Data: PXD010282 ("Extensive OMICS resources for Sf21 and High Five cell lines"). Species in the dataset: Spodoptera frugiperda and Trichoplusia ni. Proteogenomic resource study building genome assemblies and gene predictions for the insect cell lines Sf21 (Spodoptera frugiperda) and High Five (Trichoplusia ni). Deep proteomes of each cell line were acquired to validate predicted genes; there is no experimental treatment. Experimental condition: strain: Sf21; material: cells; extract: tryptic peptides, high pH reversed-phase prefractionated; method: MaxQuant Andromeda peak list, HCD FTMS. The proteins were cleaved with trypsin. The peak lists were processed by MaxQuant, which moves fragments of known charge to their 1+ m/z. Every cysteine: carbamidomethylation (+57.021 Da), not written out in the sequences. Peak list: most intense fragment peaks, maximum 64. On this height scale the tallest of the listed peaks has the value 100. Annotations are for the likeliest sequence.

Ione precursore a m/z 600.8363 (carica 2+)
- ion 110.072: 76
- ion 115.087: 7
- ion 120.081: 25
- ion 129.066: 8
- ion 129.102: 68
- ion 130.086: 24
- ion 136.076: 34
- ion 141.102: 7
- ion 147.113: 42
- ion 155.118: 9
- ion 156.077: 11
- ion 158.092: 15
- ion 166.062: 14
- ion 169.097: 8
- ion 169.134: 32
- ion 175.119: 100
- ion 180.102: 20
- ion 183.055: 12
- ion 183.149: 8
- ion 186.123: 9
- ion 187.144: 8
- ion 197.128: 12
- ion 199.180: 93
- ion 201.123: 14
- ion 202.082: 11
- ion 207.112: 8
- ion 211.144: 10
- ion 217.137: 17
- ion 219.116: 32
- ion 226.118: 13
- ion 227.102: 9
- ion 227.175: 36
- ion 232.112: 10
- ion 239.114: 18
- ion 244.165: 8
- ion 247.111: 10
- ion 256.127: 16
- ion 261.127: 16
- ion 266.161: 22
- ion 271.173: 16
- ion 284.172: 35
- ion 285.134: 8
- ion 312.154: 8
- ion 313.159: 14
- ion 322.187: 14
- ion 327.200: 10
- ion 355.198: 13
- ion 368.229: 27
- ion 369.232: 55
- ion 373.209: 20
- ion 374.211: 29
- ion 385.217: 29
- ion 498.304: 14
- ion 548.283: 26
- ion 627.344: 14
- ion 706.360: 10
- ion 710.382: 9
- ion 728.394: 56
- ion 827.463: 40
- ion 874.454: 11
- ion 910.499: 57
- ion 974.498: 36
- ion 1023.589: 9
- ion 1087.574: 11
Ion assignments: 147.113 -> y(1), 284.172 -> y(2), 385.217 -> y(3), 498.304 -> y(4), 627.344 -> y(5), 728.394 -> y(6), 827.463 -> y(7), 974.498 -> y(8), 1087.574 -> y(9), 227.175 -> b(2), 374.211 -> b(3), 129.102 -> y(1)-H2O, 130.086 -> y(1)-NH3, 266.161 -> y(2)-H2O, 710.382 -> y(6)-H2O, 910.499 -> y(8)-CH4SO, 1023.589 -> y(9)-CH4SO, 199.180 -> a(2), 110.072 -> imm. H
Match: LLM[+15.9949]VTEITHK
Chance of being right: 99%
Molecular formula: C53H93N13O16S; Calculated mass: 1199.6584 Da; Matched intensity: 48%; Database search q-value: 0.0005; Measured neutral mass: 1199.658 Da